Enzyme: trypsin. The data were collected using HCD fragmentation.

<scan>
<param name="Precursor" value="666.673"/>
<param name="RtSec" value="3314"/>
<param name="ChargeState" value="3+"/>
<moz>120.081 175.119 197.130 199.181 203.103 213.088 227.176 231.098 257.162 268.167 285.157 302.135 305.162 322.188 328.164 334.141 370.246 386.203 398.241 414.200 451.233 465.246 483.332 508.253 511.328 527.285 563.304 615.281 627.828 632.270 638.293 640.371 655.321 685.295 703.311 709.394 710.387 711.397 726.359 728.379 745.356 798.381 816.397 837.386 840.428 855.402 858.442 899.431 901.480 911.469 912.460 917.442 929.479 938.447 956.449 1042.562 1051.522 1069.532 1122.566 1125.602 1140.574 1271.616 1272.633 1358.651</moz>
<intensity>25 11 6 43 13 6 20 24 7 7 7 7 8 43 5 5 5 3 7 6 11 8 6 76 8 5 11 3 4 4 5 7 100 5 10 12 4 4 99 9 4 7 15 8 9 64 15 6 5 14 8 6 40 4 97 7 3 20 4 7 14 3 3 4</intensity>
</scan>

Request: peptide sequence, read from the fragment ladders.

Precursor m/z 666.673, charge 3+, neutral mass 1996.997 Da.

The y ladder begins at 19.018 (water plus a proton) and is read from the C-terminus:
y1 175.119: +156.101 = R
y2 322.188: +147.069 = F
y3 451.233: +129.045 = E
y4 508.253: +57.020 = G
y5 655.321: +147.068 = F
y6 726.359: +71.038 = A
y7 855.402: +129.043 = E
y8 956.449: +101.047 = T
y9 1069.532: +113.083 = L/I
y10 1140.574: +71.042 = A
y11 1271.616: +131.042 = M
y12 1358.651: +87.035 = S
What is left from the last y ion to MH+: 639.35 = residues left unassigned

b series from the N-terminal end, starting value H+ (1.007):
b2 227.176: +226.169 = perhaps L/I + L/I
b? 398.241: +171.065 = maybe G + N; order not shown
b? 511.328: +113.087 = L/I
b? 640.371: +129.043 = E
b? 858.442: +218.071 = maybe A + M(+15.99), or M + S; order not shown
b? 929.479: +71.037 = A
b? 1042.562: +113.083 = L/I

Putting the steps together: <226.169><171.065>LESMALTEAFGEFR. This is not a full sequence. L is written for L/I.

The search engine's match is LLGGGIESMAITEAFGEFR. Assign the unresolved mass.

LL weighs 226.168, for the gap of 226.169.
GGG weighs 171.064, for the gap of 171.065.
The whole peptide comes to 1996.993 Da, against 1996.997 measured.

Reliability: 99%
Peak assignments: 120.081 = imm(F), 175.119 = y1, 199.181 = a2, 203.103 = internal-TE-CO, 213.088 = internal-TE-H2O, 227.176 = b2, 231.098 = internal-TE, 285.157 = internal-LGGG, 302.135 = internal-TEA, 305.162 = y2-NH3, 322.188 = y2, 328.164 = y5²⁺, 334.141 = internal-FGE, 370.246 = a5, 398.241 = b5, 451.233 = y3, 483.332 = a6, 508.253 = y4, 511.328 = b6, 638.293 = y5-NH3, 640.371 = b7, 655.321 = y5, 709.394 = b8-H2O, 726.359 = y6, 837.386 = y7-H2O, 840.428 = b9-H2O, 855.402 = y7, 858.442 = b9, 901.480 = a10, 911.469 = b10-H2O, 929.479 = b10, 938.447 = y8-H2O, 956.449 = y8, 1042.562 = b11, 1051.522 = y9-H2O, 1069.532 = y9, 1122.566 = y10-H2O, 1125.602 = b12-H2O, 1140.574 = y10, 1271.616 = y11, 1358.651 = y12